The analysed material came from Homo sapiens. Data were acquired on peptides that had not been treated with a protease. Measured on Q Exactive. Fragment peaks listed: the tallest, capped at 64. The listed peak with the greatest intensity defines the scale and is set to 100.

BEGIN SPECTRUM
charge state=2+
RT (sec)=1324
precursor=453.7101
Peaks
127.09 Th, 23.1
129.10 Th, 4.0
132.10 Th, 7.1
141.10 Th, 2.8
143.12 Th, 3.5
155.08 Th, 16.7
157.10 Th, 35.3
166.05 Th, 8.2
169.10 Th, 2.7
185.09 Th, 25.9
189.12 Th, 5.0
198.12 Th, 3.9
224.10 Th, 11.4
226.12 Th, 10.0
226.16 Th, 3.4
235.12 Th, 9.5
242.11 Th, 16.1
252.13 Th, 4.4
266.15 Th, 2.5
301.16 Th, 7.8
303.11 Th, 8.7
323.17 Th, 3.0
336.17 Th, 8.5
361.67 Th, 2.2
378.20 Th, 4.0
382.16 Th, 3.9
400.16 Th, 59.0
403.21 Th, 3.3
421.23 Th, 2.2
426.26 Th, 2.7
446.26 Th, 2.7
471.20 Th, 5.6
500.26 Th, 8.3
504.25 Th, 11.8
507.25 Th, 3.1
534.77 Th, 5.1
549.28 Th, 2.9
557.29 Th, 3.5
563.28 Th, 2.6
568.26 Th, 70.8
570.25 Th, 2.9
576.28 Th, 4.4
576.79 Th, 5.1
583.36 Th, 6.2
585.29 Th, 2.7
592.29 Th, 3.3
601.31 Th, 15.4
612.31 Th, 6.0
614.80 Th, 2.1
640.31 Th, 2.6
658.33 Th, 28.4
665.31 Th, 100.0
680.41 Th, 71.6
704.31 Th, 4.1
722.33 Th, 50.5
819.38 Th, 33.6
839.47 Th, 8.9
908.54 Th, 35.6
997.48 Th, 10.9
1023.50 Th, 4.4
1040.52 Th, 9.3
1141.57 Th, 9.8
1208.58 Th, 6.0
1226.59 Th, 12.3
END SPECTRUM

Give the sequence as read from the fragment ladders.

Precursor record: m/z 453.7101 | charge 2+ | neutral mass 905.406 Da.

y ions read from the C-terminal end; the starting point is water plus a proton (19.018):
y1 166.05: +147.03 = M(+15.99)
y2 303.11: +137.06 = H
y3 400.16: +97.05 = P
y4 471.20: +71.04 = A
y5 568.26: +97.06 = P
y6 665.31: +97.05 = P
y7 722.33: +57.02 = G
y8 819.38: +97.05 = P
Remaining mass between the last y ion and MH+: 87.03 = S

The b ions, taken from the N-terminus, build up from a proton (1.007):
b2 185.09: +184.08 = perhaps P + S (order unknown)
b3 242.11: +57.02 = G
b? 507.25: +265.14 = perhaps H + K (order unknown)
MH+ - H2O - last b ion: 381.15 = a gap, left open

The peptide assignment is SPGPPAPHM[Oxidation], for which the calculated mass is 905.407 Da.

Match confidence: 0.99
What each peak is:
y6 665.31
y5 568.26
y3 400.16
y7 722.33
a2 157.10
y8 819.38
y7-CH4SO 658.33
b2 185.09
internal PG-CO 127.09
internal PG 155.08
b3 242.11
y6-CH4SO 601.31
y5-CH4SO 504.25
b3-H2O 224.10
internal PH 235.12
y2 303.11
y3-CH4SO 336.17
internal PPAPH 500.26
y1 166.05
y4 471.20
internal PGP 252.13
y3-H2O 382.16
internal PAPH 403.21
b6 507.25
internal GPPA 323.17
internal PA-CO 141.10
internal PA 169.10
internal PPA 266.15
y7++ 361.67